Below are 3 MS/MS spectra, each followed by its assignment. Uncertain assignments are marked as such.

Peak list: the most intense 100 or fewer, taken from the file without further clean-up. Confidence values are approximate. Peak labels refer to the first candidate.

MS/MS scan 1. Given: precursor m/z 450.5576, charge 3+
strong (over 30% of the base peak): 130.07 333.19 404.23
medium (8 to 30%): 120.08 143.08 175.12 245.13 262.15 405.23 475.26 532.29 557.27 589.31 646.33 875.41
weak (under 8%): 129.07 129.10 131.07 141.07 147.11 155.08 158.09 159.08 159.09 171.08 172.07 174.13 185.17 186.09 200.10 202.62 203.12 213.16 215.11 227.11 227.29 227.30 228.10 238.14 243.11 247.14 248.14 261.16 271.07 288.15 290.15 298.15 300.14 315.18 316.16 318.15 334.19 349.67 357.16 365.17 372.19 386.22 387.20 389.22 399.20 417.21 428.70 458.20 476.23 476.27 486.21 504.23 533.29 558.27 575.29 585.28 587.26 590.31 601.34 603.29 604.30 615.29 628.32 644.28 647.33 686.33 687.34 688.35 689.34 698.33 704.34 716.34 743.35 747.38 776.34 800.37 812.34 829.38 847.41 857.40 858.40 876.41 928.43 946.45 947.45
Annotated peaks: {"120.08": "imm(F)", "129.07": "int. GA", "141.07": "int. TG-H2O", "143.08": "int. AA", "158.09": "y1-NH3", "159.08": "int. TG", "159.09": "imm(W)", "171.08": "int. T(-18.01)S", "172.07": "int. GGG", "175.12": "y1", "186.09": "int. GGA", "200.10": "int. GAA", "202.62": "y4²⁺", "203.12": "y4²⁺+i", "238.14": "y5²⁺", "243.11": "int. GGGA", "245.13": "y2-NH3", "247.14": "b2", "262.15": "y2", "300.14": "int. FT(-18.01)S-H2O", "315.18": "y3-H2O", "316.16": "y3-NH3", "318.15": "int. FT(-18.01)S", "333.19": "y3", "334.19": "y3+i", "357.16": "int. T(-18.01)SW", "386.22": "y4-H2O", "387.20": "y4-NH3", "389.22": "a4", "399.20": "b4-H2O", "404.23": "y4", "405.23": "y4+i", "417.21": "b4", "458.20": "int. T(-18.01)SWT", "475.26": "y5", "476.27": "y5+i", "504.23": "int. FT(-18.01)SW", "532.29": "y6", "533.29": "y6+i", "585.28": "b5-H2O", "589.31": "y7", "590.31": "y7+i", "603.29": "b5", "604.30": "b5+i", "628.32": "y8-H2O", "646.33": "y8", "647.33": "y8+i", "686.33": "b6-H2O", "687.34": "b6-H2O+i", "704.34": "b6", "743.35": "b7-H2O", "747.38": "y9", "800.37": "b8-H2O", "847.41": "a9", "857.40": "b9-H2O", "858.40": "b9-H2O+i", "875.41": "b9", "876.41": "b9+i", "928.43": "b10-H2O", "946.45": "b10", "947.45": "b10+i"}
Ranking:
1. VFT(-18.01)SWTGGGAAASR	uncertain, 55%
2. VFTS(-18.01)WTGGGAAASR	outside chance, 35%
Too few site-determining ions to place the modification firmly.

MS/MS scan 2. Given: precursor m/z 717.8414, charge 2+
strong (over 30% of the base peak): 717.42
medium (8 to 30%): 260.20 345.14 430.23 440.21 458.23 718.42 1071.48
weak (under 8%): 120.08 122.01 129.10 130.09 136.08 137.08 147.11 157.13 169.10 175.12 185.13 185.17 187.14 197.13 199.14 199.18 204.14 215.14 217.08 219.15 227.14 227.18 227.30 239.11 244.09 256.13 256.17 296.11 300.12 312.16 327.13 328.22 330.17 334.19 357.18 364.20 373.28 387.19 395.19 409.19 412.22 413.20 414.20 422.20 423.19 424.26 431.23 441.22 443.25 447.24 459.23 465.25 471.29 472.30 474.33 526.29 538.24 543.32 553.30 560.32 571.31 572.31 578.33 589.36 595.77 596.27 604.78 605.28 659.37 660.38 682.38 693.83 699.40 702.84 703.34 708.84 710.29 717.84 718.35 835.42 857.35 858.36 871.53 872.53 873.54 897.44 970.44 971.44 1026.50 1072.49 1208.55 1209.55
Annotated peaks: {"120.08": "imm(F)", "129.10": "y1-H2O", "130.09": "y1-NH3", "147.11": "y1", "199.14": "a2", "227.14": "b2", "296.11": "y2", "364.20": "b3", "409.19": "y3", "447.24": "b4-H2O", "465.25": "b4", "538.24": "y4", "560.32": "b5-H2O", "578.33": "b5", "595.77": "y10-H2O²⁺", "596.27": "y10-H2O²⁺+i", "604.78": "y10²⁺", "605.28": "y10²⁺+i", "708.84": "precursor-H2O²⁺", "710.29": "y6", "717.84": "precursor²⁺", "718.35": "precursor²⁺+i", "857.35": "y7", "858.36": "y7+i", "897.44": "b8", "970.44": "y8", "971.44": "y8+i", "1026.50": "b9", "1071.48": "y9", "1072.49": "y9+i", "1208.55": "y10", "1209.55": "y10+i"}
Ranking:
1. (+26.02)-SLHTLFGDELC(+45.99)K	uncertain, 55%
2. other	uncertain, 45%

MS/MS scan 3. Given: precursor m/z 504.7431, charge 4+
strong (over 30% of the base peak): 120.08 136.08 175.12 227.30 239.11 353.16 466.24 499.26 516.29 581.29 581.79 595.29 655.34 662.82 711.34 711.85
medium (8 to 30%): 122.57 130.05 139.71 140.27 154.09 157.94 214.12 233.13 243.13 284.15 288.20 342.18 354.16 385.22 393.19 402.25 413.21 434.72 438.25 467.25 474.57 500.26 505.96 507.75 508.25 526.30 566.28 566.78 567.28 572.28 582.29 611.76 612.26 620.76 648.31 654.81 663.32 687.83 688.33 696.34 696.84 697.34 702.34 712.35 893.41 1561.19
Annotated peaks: {"120.08": "imm(F)", "136.08": "imm(Y)", "175.12": "y1", "239.11": "b2", "243.13": "int. LE", "288.20": "y2", "342.18": "int. INN", "353.16": "b3", "354.16": "b3+i", "385.22": "y3-NH3", "402.25": "y3", "438.25": "a4", "466.24": "b4", "467.25": "b4+i", "499.26": "y4-NH3", "500.26": "y4-NH3+i", "507.75": "y8²⁺", "508.25": "y8²⁺+i", "516.29": "y4", "572.28": "y9-H2O²⁺", "581.29": "y9²⁺", "581.79": "y9²⁺+i", "582.29": "y9²⁺+2i", "595.29": "b5", "611.76": "b10-H2O²⁺", "612.26": "b10-H2O²⁺+i", "620.76": "b10²⁺", "662.82": "y10²⁺", "663.32": "y10²⁺+i", "702.34": "y11-H2O²⁺", "711.34": "y11²⁺", "711.85": "y11²⁺+i", "712.35": "y11²⁺+2i"}
Ranking:
1. THNLEPYFESFINNLR with a sodium ion in place of a proton (+21.982 Da); the site is not settled	probable, 90%

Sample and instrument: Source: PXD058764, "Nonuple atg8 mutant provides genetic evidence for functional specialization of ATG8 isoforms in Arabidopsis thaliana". Source organism: Arabidopsis thaliana. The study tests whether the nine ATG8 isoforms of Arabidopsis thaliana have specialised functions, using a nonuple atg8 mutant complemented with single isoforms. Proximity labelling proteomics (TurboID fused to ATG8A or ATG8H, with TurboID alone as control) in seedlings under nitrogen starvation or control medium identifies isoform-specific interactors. The protein sample was treated with trypsin for digestion. Spectra from Orbitrap Exploris 480, fragmentation method HCD.